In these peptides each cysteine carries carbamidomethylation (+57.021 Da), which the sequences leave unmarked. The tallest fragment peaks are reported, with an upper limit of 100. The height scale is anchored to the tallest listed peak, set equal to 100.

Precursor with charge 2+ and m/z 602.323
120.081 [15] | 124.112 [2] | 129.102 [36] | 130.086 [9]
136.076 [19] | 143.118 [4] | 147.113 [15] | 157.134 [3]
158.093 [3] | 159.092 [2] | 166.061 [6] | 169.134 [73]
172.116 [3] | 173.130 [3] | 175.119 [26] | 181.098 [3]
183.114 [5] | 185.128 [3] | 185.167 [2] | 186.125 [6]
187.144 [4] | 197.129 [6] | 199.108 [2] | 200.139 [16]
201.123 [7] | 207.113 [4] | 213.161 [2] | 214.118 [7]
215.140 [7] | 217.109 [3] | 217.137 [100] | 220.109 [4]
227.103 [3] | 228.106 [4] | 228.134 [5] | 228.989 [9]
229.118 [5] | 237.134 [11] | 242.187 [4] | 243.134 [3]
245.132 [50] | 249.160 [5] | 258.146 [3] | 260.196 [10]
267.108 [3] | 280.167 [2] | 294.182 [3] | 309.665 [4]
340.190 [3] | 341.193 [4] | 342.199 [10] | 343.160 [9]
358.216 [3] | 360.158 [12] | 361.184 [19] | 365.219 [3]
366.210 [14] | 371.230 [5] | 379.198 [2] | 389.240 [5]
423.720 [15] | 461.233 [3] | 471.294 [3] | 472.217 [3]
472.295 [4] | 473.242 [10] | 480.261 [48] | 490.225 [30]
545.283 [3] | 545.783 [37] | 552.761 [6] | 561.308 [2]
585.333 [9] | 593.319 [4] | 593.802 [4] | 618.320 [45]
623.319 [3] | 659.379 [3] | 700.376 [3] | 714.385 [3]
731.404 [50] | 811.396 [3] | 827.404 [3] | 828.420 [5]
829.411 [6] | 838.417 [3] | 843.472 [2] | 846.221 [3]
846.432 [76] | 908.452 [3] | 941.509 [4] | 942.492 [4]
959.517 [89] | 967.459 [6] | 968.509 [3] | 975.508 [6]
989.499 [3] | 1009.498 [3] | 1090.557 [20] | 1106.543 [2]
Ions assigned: {"y1 +R": 175.119, "y3 +GE": 361.184, "y4 +E": 490.225, "y5 +K": 618.320, "y5(2+)": 309.665, "y6 +L": 731.404, "y6(2+)": 366.210, "y7 +D": 846.432, "y7(2+)": 423.720, "y8 +L": 959.517, "y8(2+)": 480.261, "y9 +M": 1090.557, "y9(2+)": 545.783, "b2 +LM": 245.132, "b3 +L": 358.216, "b4 +D": 473.242, "b7 +LKE": 843.472, "y1-NH3": 158.093, "y4-H2O": 472.217, "y6-NH3": 714.385, "y7-H2O": 828.420, "y7-NH3": 829.411, "y8-H2O": 941.509, "y8-NH3": 942.492, "a2": 217.137, "prec-H2O(2+)": 593.319, "LD-CO internal": 201.123, "LD internal": 229.118, "LK internal": 242.187, "KE internal": 258.146, "MLD internal": 360.158, "LKE internal": 371.230}
Putative peptide: LMLDLKEGER
Assignment confidence: confident, 99%
Molecular formula: C51H90N14O17S | Calculated monoisotopic mass: 1202.6329 Da | Share of listed intensity explained: 62% | Bond coverage: 8 of 9 | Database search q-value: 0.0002

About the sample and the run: Protein digestion was performed with trypsin. Instrument: Orbitrap Exploris 480 (fragmentation by HCD).